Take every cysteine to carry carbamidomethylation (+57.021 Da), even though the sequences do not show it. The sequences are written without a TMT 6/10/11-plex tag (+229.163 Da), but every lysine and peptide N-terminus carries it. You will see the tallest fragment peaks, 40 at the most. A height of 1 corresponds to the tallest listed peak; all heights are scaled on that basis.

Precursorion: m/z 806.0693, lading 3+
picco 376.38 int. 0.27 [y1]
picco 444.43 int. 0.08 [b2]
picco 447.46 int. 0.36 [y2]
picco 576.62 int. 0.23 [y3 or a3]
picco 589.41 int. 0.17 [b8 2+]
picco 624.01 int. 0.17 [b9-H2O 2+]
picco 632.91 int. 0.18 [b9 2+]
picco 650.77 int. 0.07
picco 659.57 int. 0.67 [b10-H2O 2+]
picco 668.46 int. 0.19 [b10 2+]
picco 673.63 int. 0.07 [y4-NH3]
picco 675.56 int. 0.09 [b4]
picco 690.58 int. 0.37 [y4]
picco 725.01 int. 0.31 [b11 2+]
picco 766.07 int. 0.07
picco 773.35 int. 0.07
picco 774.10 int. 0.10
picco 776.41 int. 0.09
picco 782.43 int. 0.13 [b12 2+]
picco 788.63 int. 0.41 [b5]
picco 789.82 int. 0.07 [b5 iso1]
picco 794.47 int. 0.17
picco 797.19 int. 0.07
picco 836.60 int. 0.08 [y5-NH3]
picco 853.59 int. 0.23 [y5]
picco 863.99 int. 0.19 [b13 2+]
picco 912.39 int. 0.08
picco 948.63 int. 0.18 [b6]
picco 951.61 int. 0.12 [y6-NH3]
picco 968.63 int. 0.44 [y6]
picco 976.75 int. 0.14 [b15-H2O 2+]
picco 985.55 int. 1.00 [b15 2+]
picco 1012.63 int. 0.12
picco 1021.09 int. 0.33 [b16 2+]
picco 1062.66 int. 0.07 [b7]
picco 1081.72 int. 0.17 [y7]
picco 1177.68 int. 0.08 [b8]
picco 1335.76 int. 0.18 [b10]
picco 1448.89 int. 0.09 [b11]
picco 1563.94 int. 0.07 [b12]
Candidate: TICALCNDSALDYNEAK (prob. 99%)
Modifications: only the fixed ones
Precursor error: +1.9 ppm
Explained intensity: 90%
Cleavages seen: 13 of 16
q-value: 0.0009
Peptide ends: one end was not made by the enzyme
Order not shown by the fragments: T1-I2, C3-A4, N14-E15

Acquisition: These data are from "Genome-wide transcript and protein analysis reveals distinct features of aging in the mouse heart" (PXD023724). Sample species: Mus musculus. The sample: strain: Diversity Outbred; material: heart; mixed in run: 10 mice of ages 6, 12 and 18 months, both sexes. Peptides were generated by digestion with trypsin. Data were collected with CID fragmentation on Orbitrap Fusion. Fragment tolerance: 0.5 m/z.